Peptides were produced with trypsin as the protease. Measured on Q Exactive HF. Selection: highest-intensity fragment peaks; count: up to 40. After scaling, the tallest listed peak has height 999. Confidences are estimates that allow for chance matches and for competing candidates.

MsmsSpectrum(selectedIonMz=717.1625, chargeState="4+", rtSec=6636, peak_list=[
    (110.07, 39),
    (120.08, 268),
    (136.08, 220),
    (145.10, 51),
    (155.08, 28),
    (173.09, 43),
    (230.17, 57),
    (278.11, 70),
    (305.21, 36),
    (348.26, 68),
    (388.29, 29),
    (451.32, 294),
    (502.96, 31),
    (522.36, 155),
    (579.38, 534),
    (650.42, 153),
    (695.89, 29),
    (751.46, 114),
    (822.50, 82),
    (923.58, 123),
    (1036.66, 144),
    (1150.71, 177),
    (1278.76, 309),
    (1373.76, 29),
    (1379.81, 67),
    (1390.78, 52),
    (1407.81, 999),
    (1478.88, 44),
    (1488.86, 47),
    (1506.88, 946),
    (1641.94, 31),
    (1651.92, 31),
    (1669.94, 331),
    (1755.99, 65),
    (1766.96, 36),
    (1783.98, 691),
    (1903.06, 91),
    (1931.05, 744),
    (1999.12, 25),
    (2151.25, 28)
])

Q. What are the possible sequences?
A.
1) (+304.21)-AK(+304.21)DINQEVYNFLATAGAK(+304.21)	99%

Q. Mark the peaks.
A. y1 at 451.32, y2 at 522.36, y3 at 579.38, y4 at 650.42, y5 at 751.46, y6 at 822.50, b3 at 923.58, b4 at 1036.66, b5 at 1150.71, b6 at 1278.76, b7 at 1407.81, b8 at 1506.88, b9 at 1669.94, b10 at 1783.98, b11 at 1931.05, b7-17 at 1390.78, b7-17^2 at 695.89, b8-18 at 1488.86, b9-18 at 1651.92, b10-17 at 1766.96, a1 at 348.26, a7 at 1379.81, a8 at 1478.88, a9 at 1641.94, a10 at 1755.99, a11 at 1903.06, internal-AT-28 at 145.10, internal-AT-18 at 155.08, internal-AT at 173.09, internal-YN at 278.11, imm. F at 120.08, imm. Y at 136.08, tag ion at 305.21

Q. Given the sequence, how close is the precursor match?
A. -0.3 ppm, based on a calculated m/z of 717.1627.

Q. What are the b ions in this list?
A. b3, b4, b5, b6, b7, b8, b9, b10 and b11.

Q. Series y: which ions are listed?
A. y1, y2, y3, y4, y5 and y6.

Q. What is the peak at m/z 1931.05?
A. m/z: 1931.05 | Ion: b11 | Description: the first 11 residues (AKDINQEVYNF), charge 1+